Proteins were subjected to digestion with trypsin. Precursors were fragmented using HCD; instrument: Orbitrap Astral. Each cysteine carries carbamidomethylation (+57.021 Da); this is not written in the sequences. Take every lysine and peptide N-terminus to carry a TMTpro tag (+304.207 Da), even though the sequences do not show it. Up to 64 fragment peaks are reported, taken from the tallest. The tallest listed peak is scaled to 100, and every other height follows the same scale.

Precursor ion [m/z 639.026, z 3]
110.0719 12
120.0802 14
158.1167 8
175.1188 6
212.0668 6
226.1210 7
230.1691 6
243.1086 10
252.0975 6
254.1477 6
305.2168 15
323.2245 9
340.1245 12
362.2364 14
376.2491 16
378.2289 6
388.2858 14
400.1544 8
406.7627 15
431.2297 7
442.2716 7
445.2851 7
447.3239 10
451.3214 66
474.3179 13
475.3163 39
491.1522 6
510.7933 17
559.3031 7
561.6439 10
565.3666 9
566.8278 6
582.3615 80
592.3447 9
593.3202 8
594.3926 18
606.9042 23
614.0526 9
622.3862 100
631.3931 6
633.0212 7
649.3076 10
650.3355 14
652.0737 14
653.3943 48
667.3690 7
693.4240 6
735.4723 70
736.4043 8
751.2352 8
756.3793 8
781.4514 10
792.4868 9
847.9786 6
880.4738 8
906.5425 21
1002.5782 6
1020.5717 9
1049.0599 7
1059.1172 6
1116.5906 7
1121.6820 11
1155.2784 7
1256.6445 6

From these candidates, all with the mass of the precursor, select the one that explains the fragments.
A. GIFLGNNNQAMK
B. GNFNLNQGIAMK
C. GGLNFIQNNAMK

Selected: A, GIFLGNNNQAMK. Looking at matched b and y ions, we get 11 for A, 4 for B and 5 for C.

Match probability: 99%
Assignments: 451.3214 y1, 582.3615 y2, 653.3943 y3, 781.4514 y4, 362.2364 b1, 475.3163 b2, 622.3862 b3, 735.4723 b4, 792.4868 b5, 906.5425 b6, 1020.5717 b7, 1002.5782 b7-H2O, 1116.5906 b8-H2O, 447.3239 a2, 594.3926 a3, 633.0212 precursor-H2O+++, 243.1086 int(NQ), 400.1544 int(GNNN), 120.0802 immonium F